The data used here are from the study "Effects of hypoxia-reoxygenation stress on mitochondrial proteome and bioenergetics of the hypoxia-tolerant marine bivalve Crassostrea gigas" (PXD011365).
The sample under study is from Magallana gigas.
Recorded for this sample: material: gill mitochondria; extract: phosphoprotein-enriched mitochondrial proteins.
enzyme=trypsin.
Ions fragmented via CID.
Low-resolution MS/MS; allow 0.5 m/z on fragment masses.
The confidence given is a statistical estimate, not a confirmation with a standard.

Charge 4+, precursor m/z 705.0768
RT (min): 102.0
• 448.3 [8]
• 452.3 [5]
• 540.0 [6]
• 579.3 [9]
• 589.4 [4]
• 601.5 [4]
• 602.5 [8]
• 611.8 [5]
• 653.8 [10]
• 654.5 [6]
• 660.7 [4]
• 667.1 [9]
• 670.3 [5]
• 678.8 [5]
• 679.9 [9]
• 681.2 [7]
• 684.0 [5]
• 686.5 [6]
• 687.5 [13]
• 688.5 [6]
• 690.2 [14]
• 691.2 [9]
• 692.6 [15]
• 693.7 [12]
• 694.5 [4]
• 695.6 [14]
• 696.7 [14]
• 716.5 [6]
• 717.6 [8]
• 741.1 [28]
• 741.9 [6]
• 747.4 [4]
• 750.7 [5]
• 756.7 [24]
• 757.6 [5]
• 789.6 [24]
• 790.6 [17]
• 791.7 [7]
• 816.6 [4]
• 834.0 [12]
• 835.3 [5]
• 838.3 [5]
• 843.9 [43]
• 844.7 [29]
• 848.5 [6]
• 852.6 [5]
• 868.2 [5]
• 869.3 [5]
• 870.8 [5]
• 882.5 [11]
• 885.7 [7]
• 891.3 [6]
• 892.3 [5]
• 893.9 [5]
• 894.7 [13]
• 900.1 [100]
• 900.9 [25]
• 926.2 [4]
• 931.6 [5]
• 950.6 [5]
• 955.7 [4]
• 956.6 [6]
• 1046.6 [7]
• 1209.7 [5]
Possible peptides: {"C[Propionamide]NYVVEKEDSVTWDKEELMWSR": "65%"}
Assigned peaks: {"y3": 448.3, "b3": 452.3, "y4": 579.3, "y5": 692.6, "y11++": 741.1, "y18+++": 756.7, "y19+++": 789.6, "y13++": 834.0, "y20+++": 843.9, "y7": 950.6}